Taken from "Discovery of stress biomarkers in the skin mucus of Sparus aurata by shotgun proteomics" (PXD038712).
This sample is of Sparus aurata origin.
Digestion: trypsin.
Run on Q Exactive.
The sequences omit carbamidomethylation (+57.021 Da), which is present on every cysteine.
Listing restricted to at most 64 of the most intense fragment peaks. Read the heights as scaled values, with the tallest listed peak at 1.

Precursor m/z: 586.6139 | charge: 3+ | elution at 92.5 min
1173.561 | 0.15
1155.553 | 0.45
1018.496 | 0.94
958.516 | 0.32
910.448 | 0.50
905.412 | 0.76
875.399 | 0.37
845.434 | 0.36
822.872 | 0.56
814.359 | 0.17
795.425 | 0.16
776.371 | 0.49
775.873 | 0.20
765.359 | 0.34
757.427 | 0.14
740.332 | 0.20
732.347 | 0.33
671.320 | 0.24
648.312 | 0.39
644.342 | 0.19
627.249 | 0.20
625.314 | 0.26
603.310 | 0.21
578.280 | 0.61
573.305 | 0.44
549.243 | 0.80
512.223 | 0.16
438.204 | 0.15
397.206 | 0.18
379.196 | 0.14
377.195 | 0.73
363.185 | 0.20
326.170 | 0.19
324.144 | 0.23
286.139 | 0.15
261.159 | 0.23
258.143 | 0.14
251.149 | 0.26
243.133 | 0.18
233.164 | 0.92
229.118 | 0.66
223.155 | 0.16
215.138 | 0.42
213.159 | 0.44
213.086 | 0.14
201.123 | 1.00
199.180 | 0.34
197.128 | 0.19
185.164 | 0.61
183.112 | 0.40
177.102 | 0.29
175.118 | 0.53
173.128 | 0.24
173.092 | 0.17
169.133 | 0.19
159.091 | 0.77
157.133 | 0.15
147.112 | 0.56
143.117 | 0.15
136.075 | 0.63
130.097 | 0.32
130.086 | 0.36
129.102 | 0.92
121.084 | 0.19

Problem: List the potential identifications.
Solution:
1) IDSTWHLEQVGDAMR (99%)

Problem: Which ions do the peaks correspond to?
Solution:
- 175.118: y1
- 377.195: y3
- 549.243: y5
- 648.312: y6
- 776.371: y7
- 905.412: y8
- 1018.496: y9
- 1155.553: y10
- 578.280: y10^2+
- 671.320: y11^2+
- 765.359: y13^2+
- 822.872: y14^2+
- 229.118: b2
- 740.332: b6
- 814.359: y14-NH3^2+
- 201.123: a2
- 215.138: int LE-CO
- 223.155: int HL-CO
- 243.133: int LE
- 251.149: int HL
- 324.144: int WH
- 512.223: int STWH
- 159.091: immonium W